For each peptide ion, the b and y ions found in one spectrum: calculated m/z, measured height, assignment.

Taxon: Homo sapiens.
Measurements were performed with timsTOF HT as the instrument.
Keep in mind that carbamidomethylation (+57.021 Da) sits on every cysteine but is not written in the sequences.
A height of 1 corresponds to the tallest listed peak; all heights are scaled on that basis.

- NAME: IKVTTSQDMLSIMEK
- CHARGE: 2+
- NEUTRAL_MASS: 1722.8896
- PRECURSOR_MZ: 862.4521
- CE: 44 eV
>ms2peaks
peak 341.25 I=1.000 <b3>, peak 407.20 I=0.720 <y3>, peak 442.30 I=0.370 <b4>
peak 543.35 I=0.460 <b5>, peak 607.31 I=0.710 <y5>, peak 630.38 I=0.440 <b6>
peak 720.40 I=0.370 <y6>, peak 851.44 I=0.350 <y7>, peak 873.47 I=0.400 <b8>
peak 966.46 I=0.330 <y8>, peak 1094.52 I=0.580 <y9>, peak 1181.55 I=0.330 <y10>
peak 1282.60 I=0.290 <y11>, peak 1317.71 I=0.600 <b12>, peak 1482.72 I=0.690 <y13>

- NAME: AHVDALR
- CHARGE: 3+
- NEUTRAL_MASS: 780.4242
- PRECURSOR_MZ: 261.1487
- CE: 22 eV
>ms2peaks
peak 209.10 I=0.443 <b2>, peak 288.20 I=0.255 <y2>, peak 308.17 I=0.269 <b3>
peak 359.24 I=1.000 <y3>, peak 423.20 I=0.376 <b4>, peak 474.27 I=0.275 <y4>
peak 494.24 I=0.309 <b5>, peak 573.34 I=0.295 <y5>

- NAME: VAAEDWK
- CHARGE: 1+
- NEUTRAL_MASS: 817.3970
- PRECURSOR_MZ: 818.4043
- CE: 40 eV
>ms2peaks
peak 333.19 I=0.514 <y2>, peak 448.22 I=1.000 <y3>, peak 486.22 I=0.622 <b5>
peak 577.26 I=0.392 <y4>, peak 648.30 I=0.324 <y5>

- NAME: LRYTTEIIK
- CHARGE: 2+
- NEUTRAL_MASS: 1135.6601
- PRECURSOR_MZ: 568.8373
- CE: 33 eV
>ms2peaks
peak 260.20 I=0.381 <y2>, peak 373.28 I=0.307 <y3>, peak 433.26 I=0.485 <b3>
peak 534.30 I=0.327 <b4>, peak 635.35 I=0.352 <b5>, peak 764.39 I=1.000 <b6>
peak 867.48 I=0.322 <y7>, peak 877.48 I=0.678 <b7>, peak 990.56 I=0.218 <b8>

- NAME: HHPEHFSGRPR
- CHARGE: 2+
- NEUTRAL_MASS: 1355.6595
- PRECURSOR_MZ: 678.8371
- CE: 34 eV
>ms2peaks
peak 272.17 I=0.708 <y2>, peak 275.13 I=0.699 <b2>, peak 501.22 I=0.495 <b4>
peak 719.39 I=0.524 <y6>, peak 785.35 I=0.835 <b6>, peak 856.45 I=0.670 <y7>
peak 1082.55 I=1.000 <y9>, peak 1085.50 I=0.738 <b9>

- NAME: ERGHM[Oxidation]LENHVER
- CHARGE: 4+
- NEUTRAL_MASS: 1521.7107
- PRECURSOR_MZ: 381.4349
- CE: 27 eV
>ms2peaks
peak 270.65 I=1.000 <y4²⁺>, peak 304.16 I=0.599 <y2>, peak 403.23 I=0.585 <y3>
peak 435.20 I=0.286 <b7²⁺>, peak 480.23 I=0.354 <b4>, peak 540.29 I=0.326 <y4>
peak 654.33 I=0.469 <y5>, peak 783.37 I=0.197 <y6>, peak 896.46 I=0.224 <y7>

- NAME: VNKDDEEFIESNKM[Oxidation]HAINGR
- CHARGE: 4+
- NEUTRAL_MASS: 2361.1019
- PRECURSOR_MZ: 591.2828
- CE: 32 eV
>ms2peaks
peak 342.21 I=0.495 <b3>, peak 346.18 I=0.676 <y3>, peak 407.70 I=0.781 <y7²⁺>
peak 457.24 I=0.752 <b4>, peak 459.27 I=0.657 <y4>, peak 489.21 I=0.562 <b8²⁺>
peak 528.77 I=0.857 <y9²⁺>, peak 530.30 I=0.619 <y5>, peak 545.76 I=0.524 <b9²⁺>
peak 572.27 I=0.581 <b5>, peak 572.29 I=0.390 <y10²⁺>, peak 636.81 I=0.619 <y11²⁺>
peak 667.36 I=0.990 <y6>, peak 693.35 I=1.000 <y12²⁺>, peak 701.31 I=0.238 <b6>
peak 766.89 I=0.886 <y13²⁺>, peak 814.40 I=0.505 <y7>, peak 830.35 I=0.324 <b7>
peak 831.41 I=0.505 <y14²⁺>, peak 916.91 I=0.733 <b15²⁺>, peak 942.49 I=0.428 <y8>
peak 977.42 I=0.362 <b8>, peak 1010.96 I=0.762 <y17²⁺>, peak 1090.51 I=0.276 <b9>
peak 1272.61 I=0.409 <y11>

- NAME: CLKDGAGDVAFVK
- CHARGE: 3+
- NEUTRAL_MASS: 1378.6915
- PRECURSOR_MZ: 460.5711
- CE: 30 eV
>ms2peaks
peak 274.12 I=0.589 <b2>, peak 393.25 I=0.628 <y3>, peak 402.22 I=0.380 <b3>
peak 464.29 I=0.496 <y4>, peak 563.36 I=0.326 <y5>, peak 574.27 I=0.527 <b5>
peak 617.30 I=0.349 <b12²⁺>, peak 645.30 I=0.450 <b6>, peak 678.38 I=1.000 <y6>
peak 702.32 I=0.465 <b7>, peak 735.40 I=0.388 <y7>, peak 817.35 I=0.775 <b8>

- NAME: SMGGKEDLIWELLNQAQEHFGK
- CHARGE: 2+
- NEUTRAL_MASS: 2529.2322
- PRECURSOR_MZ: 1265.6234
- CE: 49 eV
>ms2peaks
peak 351.20 I=0.440 <y3>, peak 461.22 I=0.607 <b5>, peak 488.26 I=0.583 <y4>
peak 705.29 I=0.690 <b7>, peak 745.36 I=0.690 <y6>, peak 816.40 I=1.000 <y7>
peak 818.37 I=0.536 <b8>, peak 931.46 I=0.833 <b9>, peak 944.46 I=0.452 <y8>
peak 1058.50 I=0.714 <y9>, peak 1117.53 I=0.607 <b10>, peak 1171.59 I=0.536 <y10>
peak 1284.67 I=0.333 <y11>, peak 1413.71 I=0.345 <y12>, peak 1599.79 I=0.345 <y13>